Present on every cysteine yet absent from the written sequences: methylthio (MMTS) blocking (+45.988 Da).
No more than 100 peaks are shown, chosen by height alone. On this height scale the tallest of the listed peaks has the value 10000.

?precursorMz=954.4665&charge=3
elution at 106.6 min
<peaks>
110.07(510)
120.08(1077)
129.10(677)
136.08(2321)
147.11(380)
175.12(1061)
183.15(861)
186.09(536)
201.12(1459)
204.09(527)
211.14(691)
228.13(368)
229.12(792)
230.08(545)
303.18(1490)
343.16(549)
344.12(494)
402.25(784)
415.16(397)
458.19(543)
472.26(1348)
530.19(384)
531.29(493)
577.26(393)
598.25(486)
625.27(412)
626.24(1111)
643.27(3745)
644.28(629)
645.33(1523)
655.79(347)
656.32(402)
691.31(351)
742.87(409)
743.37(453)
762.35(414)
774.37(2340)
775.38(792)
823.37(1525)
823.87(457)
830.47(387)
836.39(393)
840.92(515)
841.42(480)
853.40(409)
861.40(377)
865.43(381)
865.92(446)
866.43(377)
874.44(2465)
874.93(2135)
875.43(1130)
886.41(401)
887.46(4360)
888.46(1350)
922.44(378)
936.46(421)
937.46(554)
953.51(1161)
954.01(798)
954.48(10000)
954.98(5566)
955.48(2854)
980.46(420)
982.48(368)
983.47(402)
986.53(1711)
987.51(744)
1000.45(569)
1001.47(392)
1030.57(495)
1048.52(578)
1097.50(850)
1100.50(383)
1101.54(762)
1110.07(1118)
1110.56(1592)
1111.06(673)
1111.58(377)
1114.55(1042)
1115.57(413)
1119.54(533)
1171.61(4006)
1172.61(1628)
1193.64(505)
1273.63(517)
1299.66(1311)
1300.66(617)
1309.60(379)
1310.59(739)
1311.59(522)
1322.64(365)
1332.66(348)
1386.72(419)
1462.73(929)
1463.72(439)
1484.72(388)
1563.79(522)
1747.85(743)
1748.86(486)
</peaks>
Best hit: DINDNAPIFNPSTYQGQVLENEVGAR [confident, 99%]
Elemental formula: C123H189N35O44
Mass error: +5.2 ppm
Bonds covered: 18 of 25
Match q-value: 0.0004
Source protein: Cadherin-1 (Cdh1, Q9R0T4)
Taxon: Rattus norvegicus
Neutral mass: 2860.378 Da
Fragment matches: 120.08: F immonium | 136.08: Y immonium | 175.12: y1 | 183.15: int. PI-CO | 186.09: int. NA | 201.12: a2 | 211.14: int. PI | 228.13: int. IN | 229.12: b2 | 230.08: int. ND | 303.18: y3 | 343.16: b3 | 344.12: int. NDN | 402.25: y4 | 415.16: int. NDNA | 458.19: b4 | 472.26: int. PIFN | 531.29: y5 | 577.26: int. PSTYQ | 625.27: b6-H2O | 626.24: b6-NH3 | 643.27: b6 | 644.28: b6+i | 645.33: y6 | 774.37: y7 | 775.38: y7+i | 836.39: b8-NH3 | 853.40: b8 | 865.43: y16-H2O^2 | 865.92: y16-NH3^2 | 874.44: y16^2 | 874.93: y16^2+i | 875.43: y16^2+2i | 887.46: y8 | 888.46: y8+i | 922.44: y17-H2O^2 | 982.48: b9-H2O | 986.53: y9 | 1097.50: b10-NH3 | 1101.54: y20-NH3^2 | 1110.07: y20^2 | 1110.56: y20^2+i | 1111.06: y20^2+2i | 1171.61: y11 | 1172.61: y11+i | 1299.66: y12 | 1300.66: y12+i | 1462.73: y13 | 1463.72: y13+i | 1563.79: y14 | 1747.85: y16 | 1748.86: y16+i

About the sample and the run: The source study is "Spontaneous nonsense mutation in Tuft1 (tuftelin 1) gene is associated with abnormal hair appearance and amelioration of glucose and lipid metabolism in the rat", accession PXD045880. The sample analysed here came from Rattus norvegicus. Sample conditions: strain: BXH6 recombinant inbred; material: liver; genotype: Tuft1 nonsense mutant. Protein digestion was performed with trypsin. Fragmentation: HCD; instrument: Orbitrap Exploris 480.